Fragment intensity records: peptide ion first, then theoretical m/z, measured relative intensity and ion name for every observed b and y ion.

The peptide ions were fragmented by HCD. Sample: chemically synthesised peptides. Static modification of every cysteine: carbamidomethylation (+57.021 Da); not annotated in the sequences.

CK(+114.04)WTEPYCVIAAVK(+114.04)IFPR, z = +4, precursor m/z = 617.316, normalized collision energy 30
175.119:19 <y1>
272.172:88 <y2>
387.735:44 <y5^2+>
403.176:13 <b2>
419.240:95 <y3>
437.269:39 <y6^2+>
458.703:25 <b6^2+>
472.787:26 <y7^2+>
508.306:19 <y8^2+>
532.324:100 <y4>
540.234:17 <b7^2+>
549.973:38 <y13^3+>
564.848:17 <y9^2+>
589.255:23 <b3>
669.784:14 <b9^2+>
690.303:27 <b4>
694.398:26 <y11^2+>
774.462:93 <y5>
819.345:90 <b5>
824.456:64 <y13^2+>
873.531:53 <y6>
944.568:58 <y7>
1015.605:89 <y8>
1128.689:42 <y9>
1227.757:11 <y10>

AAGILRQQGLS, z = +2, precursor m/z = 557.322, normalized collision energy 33
143.081:39 <b2>
200.103:38 <b3>
313.187:21 <b4>
521.804:5 <y10^2+>
532.273:5 <y5>
582.372:16 <b6>
688.374:41 <y6>
710.431:8 <b7>
801.458:100 <y7>
838.489:3 <b8>
914.542:13 <y8>
971.563:70 <y9>
1042.600:8 <y10>

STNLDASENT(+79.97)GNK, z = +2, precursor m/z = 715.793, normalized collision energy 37
147.113:28 <y1>
189.087:66 <b2>
261.156:17 <y2>
303.130:65 <b3>
318.177:85 <y3>
416.214:16 <b4>
613.234:20 <y5>
742.277:10 <y6>
829.309:56 <y7>
900.346:100 <y8>
1015.373:82 <y9>
1128.457:28 <y10>

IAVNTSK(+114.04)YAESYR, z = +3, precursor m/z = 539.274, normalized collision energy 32
175.119:20 <y1>
185.128:52 <b2>
284.197:7 <b3>
338.182:6 <y2>
398.240:5 <b4>
425.214:41 <y3>
515.751:13 <y7^2+>
554.257:52 <y4>
559.267:8 <y8^2+>
609.791:18 <y9^2+>
625.294:78 <y5>
666.813:11 <y10^2+>
716.347:14 <y11^2+>
751.865:8 <y12^2+>
788.357:100 <y6>
1030.495:24 <y7>
1117.527:37 <y8>
1218.575:19 <y9>
1332.618:9 <y10>